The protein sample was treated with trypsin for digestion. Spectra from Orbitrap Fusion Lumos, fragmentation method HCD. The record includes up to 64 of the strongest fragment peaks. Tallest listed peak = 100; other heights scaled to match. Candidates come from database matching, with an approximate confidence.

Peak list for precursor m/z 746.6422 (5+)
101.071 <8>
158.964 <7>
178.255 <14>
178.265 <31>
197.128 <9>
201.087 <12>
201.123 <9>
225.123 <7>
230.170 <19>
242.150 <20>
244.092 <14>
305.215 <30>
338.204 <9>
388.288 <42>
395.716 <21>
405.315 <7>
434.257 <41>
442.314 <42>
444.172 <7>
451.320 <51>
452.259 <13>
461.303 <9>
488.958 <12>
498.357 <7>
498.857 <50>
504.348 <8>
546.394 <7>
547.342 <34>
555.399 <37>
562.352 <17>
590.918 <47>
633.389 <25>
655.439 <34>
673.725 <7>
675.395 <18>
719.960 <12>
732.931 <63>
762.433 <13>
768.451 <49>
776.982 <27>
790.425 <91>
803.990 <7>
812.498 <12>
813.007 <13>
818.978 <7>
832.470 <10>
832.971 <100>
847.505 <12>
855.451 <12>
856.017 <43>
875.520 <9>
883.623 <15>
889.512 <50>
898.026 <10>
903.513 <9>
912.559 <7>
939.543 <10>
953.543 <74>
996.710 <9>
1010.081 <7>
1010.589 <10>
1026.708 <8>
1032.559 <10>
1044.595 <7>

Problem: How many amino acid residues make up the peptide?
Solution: 22 residues in total.

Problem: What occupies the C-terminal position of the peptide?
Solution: Lysine, K.

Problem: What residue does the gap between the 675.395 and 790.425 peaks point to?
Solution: The peaks are 115.030 apart, matching aspartate (D) with residue mass 115.027.

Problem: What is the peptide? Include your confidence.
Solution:
- [TMTpro]-EIQDLEK[TMTpro]AELQISANEEAILK[TMTpro]K[TMTpro], probability 0.99

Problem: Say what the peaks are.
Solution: 451.32 is y1; 883.62 is y2; 442.31 is y2++; 996.71 is y3; 498.86 is y3++; 555.40 is y4++; 590.92 is y5++; 655.44 is y6++; 719.96 is y7++; 776.98 is y8++; 812.50 is y9++; 856.02 is y10++; 912.56 is y11++; 434.26 is b1; 547.34 is b2; 675.40 is b3; 790.43 is b4; 903.51 is b5; 1032.56 is b6; 732.93 is b7++; 768.45 is b8++; 832.97 is b9++; 889.51 is b10++; 953.54 is b11++; 1010.08 is b12++; 803.99 is y9-NH3++; 847.51 is y10-NH3++; 1044.60 is b13-H2O++; 762.43 is a4; 875.52 is a5; 201.09 is internal AE; 201.12 is internal IS; 242.15 is internal IQ; 244.09 is internal QD; 444.17 is internal ANEE; 504.35 is internal K[TMTpro]A; 546.39 is internal LK[TMTpro]; 562.35 is internal EK[TMTpro]; 633.39 is internal EK[TMTpro]A; 101.07 is imm(Q); 305.22 is intact tag; 813.01 is y9++ 13C; 1010.59 is b12++ 13C

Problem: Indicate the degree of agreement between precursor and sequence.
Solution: Using the theoretical m/z of 746.6416, one obtains an error of +0.8 ppm.

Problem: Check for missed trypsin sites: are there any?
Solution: 2; cleavage was missed after K7 and K21.